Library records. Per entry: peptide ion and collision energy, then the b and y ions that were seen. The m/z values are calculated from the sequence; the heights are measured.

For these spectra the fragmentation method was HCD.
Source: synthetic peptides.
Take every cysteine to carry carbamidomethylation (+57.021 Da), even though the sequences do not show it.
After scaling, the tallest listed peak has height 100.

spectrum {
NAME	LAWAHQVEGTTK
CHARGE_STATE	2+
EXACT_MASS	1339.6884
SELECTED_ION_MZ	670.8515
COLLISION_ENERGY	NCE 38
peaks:
#1 (147.113 : 100) "y1"
#2 (185.128 : 59) "b2"
#3 (248.160 : 85) "y2"
#4 (371.208 : 51) "b3"
#5 (406.230 : 49) "y4"
#6 (442.245 : 26) "b4"
#7 (450.233 : 75) "y8++"
#8 (485.751 : 28) "y9++"
#9 (535.272 : 54) "y5"
#10 (578.791 : 20) "y10++"
#11 (579.304 : 29) "b5"
#12 (634.341 : 65) "y6"
#13 (707.362 : 28) "b6"
#14 (762.399 : 60) "y7"
#15 (806.431 : 23) "b7"
#16 (899.458 : 73) "y8"
#17 (935.473 : 22) "b8"
#18 (970.495 : 70) "y9"
}

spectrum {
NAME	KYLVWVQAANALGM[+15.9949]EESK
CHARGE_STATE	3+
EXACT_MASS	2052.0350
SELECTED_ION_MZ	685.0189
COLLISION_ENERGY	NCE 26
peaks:
#1 (147.113 : 3) "y1"
#2 (234.145 : 7) "y2"
#3 (292.166 : 2) "b2"
#4 (345.702 : 2) "b5++"
#5 (348.647 : 1) "y6++"
#6 (363.187 : 2) "y3"
#7 (395.237 : 6) "b6++"
#8 (405.189 : 9) "y7++"
#9 (405.250 : 5) "b3"
#10 (440.708 : 3) "y8++"
#11 (459.266 : 10) "b7++"
#12 (492.230 : 5) "y4"
#13 (494.784 : 15) "b8++"
#14 (497.729 : 5) "y9++"
#15 (504.318 : 24) "b4"
#16 (530.303 : 4) "b9++"
#17 (533.248 : 1) "y10++"
#18 (587.324 : 9) "b10++"
#19 (622.843 : 47) "b11++"
#20 (632.796 : 3) "y12++"
#21 (639.265 : 7) "y5"
#22 (682.330 : 2) "y13++"
#23 (690.397 : 26) "b5"
#24 (696.287 : 100) "y6"
#25 (775.369 : 2) "y14++"
#26 (789.466 : 22) "b6"
#27 (809.371 : 54) "y7"
#28 (880.408 : 19) "y8"
#29 (917.524 : 15) "b7"
#30 (988.561 : 16) "b8"
#31 (994.451 : 34) "y9"
#32 (1059.599 : 14) "b9"
#33 (1065.488 : 10) "y10"
#34 (1136.525 : 9) "y11"
#35 (1173.641 : 4) "b10"
#36 (1244.679 : 10) "b11"
#37 (1264.584 : 2) "y12"
}

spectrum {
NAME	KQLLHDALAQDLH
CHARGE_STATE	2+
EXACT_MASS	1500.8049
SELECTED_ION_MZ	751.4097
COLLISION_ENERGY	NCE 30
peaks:
#1 (156.077 : 100) "y1"
#2 (257.161 : 3) "b2"
#3 (269.161 : 33) "y2"
#4 (370.245 : 11) "b3"
#5 (384.188 : 11) "y3"
#6 (460.272 : 2) "b8++"
#7 (483.329 : 11) "b4"
#8 (495.790 : 2) "b9++"
#9 (510.249 : 7) "y9++"
#10 (512.246 : 6) "y4"
#11 (559.819 : 3) "b10++"
#12 (566.791 : 2) "y10++"
#13 (583.283 : 14) "y5"
#14 (617.333 : 22) "b11++"
#15 (620.388 : 13) "b5"
#16 (623.333 : 6) "y11++"
#17 (673.875 : 5) "b12++"
#18 (687.362 : 7) "y12++"
#19 (696.367 : 6) "y6"
#20 (735.415 : 12) "b6"
#21 (767.405 : 12) "y7"
#22 (806.452 : 5) "b7"
#23 (882.432 : 16) "y8"
#24 (919.536 : 13) "b8"
#25 (990.573 : 8) "b9"
#26 (1019.490 : 25) "y9"
#27 (1118.632 : 6) "b10"
#28 (1132.575 : 9) "y10"
#29 (1233.659 : 19) "b11"
#30 (1245.659 : 7) "y11"
#31 (1346.743 : 21) "b12"
}

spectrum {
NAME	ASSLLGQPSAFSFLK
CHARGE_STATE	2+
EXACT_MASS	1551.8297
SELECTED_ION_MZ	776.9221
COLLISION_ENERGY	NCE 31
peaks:
#1 (147.113 : 4) "y1"
#2 (159.076 : 3) "b2"
#3 (246.108 : 10) "b3"
#4 (260.197 : 4) "y2"
#5 (359.193 : 19) "b4"
#6 (407.265 : 6) "y3"
#7 (448.747 : 1) "y8++"
#8 (472.277 : 8) "b5"
#9 (494.297 : 14) "y4"
#10 (529.298 : 2) "b6"
#11 (641.366 : 10) "y5"
#12 (657.357 : 3) "b7"
#13 (712.403 : 5) "y6"
#14 (799.435 : 4) "y7"
#15 (896.488 : 100) "y8"
#16 (1024.546 : 6) "y9"
#17 (1081.568 : 70) "y10"
#18 (1194.652 : 22) "y11"
#19 (1307.736 : 1) "y12"
}